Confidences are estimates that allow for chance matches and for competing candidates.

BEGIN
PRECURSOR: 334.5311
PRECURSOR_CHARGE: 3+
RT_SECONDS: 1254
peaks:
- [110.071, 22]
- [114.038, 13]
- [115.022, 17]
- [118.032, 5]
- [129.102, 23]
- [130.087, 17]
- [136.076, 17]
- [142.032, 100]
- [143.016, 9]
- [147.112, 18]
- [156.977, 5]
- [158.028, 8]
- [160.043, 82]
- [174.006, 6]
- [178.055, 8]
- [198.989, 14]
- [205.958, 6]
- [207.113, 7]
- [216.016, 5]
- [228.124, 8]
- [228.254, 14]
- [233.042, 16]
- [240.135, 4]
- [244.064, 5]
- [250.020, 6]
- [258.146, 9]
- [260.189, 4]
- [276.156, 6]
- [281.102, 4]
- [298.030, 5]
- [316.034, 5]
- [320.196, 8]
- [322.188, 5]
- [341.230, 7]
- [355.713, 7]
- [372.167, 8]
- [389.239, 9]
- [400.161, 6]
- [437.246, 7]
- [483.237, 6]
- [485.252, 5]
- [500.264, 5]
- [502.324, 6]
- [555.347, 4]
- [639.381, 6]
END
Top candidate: KYAHLIEK - 0.99
Mods: none | Bond coverage: 7 of 7 | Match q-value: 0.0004 | Protein match: Transaldolase (LOC112452466, A0A6J1PGT0) | Measured neutral mass: 1000.571 Da
Peak annotations:
  110.071 immonium H
  129.102 y1-H2O
  130.087 y1-NH3
  136.076 immonium Y
  147.112 y1
  258.146 y2-H2O
  276.156 y2
  320.196 y5++
  322.188 int AHL
  355.713 y6++
  372.167 int YAH
  389.239 y3
  437.246 y7++
  483.237 b4-NH3
  485.252 int YAHL
  500.264 b4
  502.324 y4
  639.381 y5

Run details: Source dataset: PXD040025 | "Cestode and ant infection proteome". Source organism: Temnothorax nylanderi. The study asks how the cestode Anomotaenia brevis changes its ant intermediate host Temnothorax nylanderi, which lives longer and changes behaviour and colour when infected. Haemolymph proteomes of infected ants and uninfected ants were compared to find parasite-secreted proteins and shifts in host proteins. The digest was prepared with trypsin. Acquired on Q Exactive HF with HCD.